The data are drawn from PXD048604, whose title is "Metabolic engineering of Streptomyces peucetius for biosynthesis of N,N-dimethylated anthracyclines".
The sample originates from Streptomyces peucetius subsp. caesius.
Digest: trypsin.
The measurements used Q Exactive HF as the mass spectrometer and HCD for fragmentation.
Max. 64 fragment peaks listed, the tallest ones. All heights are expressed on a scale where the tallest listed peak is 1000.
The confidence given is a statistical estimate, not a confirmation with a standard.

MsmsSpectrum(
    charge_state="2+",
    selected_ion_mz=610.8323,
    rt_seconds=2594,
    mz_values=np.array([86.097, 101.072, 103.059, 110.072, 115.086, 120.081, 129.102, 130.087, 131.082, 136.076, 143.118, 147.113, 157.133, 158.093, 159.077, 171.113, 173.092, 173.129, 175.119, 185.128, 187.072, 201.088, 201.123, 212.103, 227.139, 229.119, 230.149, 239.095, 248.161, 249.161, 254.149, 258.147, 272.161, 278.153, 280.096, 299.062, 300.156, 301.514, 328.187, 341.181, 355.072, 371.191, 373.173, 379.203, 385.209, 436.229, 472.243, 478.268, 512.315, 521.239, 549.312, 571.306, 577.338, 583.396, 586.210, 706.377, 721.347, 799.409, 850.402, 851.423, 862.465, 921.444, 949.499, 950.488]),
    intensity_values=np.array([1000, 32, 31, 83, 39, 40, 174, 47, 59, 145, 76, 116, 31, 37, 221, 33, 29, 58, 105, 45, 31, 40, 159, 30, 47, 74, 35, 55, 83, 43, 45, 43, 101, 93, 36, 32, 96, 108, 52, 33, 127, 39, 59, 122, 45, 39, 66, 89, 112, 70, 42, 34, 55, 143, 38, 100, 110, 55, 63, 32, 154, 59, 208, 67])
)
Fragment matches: 86.10 [imm L/I], 129.10 [y1-H2O], 130.09 [y1-NH3], 131.08 [a2], 143.12 [int(GL-CO)], 147.11 [y1], 159.08 [b2], 171.11 [int(GL)], 173.13 [int(LS-CO)], 201.12 [int(LS)], 229.12 [int(VE)], 230.15 [y2-H2O], 248.16 [y2], 254.15 [b3-H2O], 258.15 [int(GLS)], 272.16 [b3], 328.19 [int(VEV)], 341.18 [b4-H2O], 373.17 [int(SGVE)], 379.20 [y3], 385.21 [int(GVEV)], 478.27 [y4], 577.34 [y5], 706.38 [y6], 862.47 [y8], 949.50 [y9]
Possible sequences:
1) TGLSGVEVVMTK [confident, 99%]
Modifications: none
Elemental formula: C52H93N13O18S
Calculated monoisotopic mass: 1219.6482 Da
Error: +1.5 ppm
Intensity explained: 58%
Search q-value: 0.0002
Taxon: Streptomyces peucetius
Likely co-fragmented peptide: ADLAESLGADMK/2 at m/z 610.79, with 187.07 [b2], 278.15 [y2], 300.16 [b3], 371.19 [b4], 521.24 [y5], 850.40 [y8]